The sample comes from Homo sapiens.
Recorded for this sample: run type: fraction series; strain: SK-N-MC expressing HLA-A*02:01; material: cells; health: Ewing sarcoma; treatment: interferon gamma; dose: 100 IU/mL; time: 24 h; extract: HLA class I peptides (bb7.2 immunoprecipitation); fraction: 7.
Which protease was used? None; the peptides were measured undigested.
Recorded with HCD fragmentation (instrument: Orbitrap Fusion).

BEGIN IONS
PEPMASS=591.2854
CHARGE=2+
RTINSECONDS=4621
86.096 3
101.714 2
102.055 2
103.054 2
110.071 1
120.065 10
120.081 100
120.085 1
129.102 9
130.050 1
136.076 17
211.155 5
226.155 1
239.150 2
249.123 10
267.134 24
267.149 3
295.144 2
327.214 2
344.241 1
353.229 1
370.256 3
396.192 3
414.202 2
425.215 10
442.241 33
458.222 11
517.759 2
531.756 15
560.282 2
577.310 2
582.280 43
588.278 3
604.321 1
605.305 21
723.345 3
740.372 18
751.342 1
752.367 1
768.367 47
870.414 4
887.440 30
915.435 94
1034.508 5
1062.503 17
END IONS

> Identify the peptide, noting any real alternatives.
RVADYYFFT
ID confidence: 99%

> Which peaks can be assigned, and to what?
* 120.081 = imm F
* 915.435 = b(7)
* 768.367 = b(6)
* 582.280 = parent-H2O^2
* 442.241 = b(4)
* 887.440 = a(7)
* 267.134 = y(2)
* 605.305 = b(5)
* 740.372 = a(6)
* 1062.503 = b(8)
* 136.076 = imm Y
* 531.756 = b(8)^2
* 458.222 = b(7)^2
* 425.215 = b(4)-NH3
* 120.065 = y(1)
* 249.123 = y(2)-H2O
* 1034.508 = a(8)
* 267.149 = internal FF-CO
* 396.192 = y(3)-H2O
* 588.278 = b(5)-NH3
* 295.144 = internal FF
* 102.055 = y(1)-H2O
* 414.202 = y(3)
* 239.150 = b(2)-NH3
* 327.214 = b(3)
* 577.310 = a(5)
* 751.342 = b(6)-NH3

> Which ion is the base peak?
Identity of m/z 120.081: imm F - the immonium ion of phenylalanine.

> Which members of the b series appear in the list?
b3, b4, b5, b6, b7 and b8.

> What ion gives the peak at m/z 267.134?
m/z 267.134 represents y(2), namely the last 2 residues (FT), charge 1+.